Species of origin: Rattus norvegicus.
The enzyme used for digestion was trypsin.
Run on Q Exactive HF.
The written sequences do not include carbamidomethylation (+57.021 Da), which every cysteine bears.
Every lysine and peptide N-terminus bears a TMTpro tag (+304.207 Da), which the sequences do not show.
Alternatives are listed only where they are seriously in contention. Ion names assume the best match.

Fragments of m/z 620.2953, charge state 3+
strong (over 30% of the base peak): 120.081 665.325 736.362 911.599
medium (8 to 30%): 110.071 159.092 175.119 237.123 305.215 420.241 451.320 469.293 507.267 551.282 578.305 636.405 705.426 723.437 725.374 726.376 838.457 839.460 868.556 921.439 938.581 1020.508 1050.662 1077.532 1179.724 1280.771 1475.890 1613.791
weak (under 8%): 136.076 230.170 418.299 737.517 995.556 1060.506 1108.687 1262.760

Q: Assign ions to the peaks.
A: 120.081: imm. F | 159.092: imm. W | 237.123: y(2) | 305.215: intact tag | 420.241: b(1) | 551.282: b(2) | 665.325: b(3) | 736.362: b(4) | 921.439: b(6) | 1020.508: b(7) | 1060.506: b(8)-NH3 | 1077.532: b(8)

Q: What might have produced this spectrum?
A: DMNAANVGWNGSTFA - 99%

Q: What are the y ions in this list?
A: y2.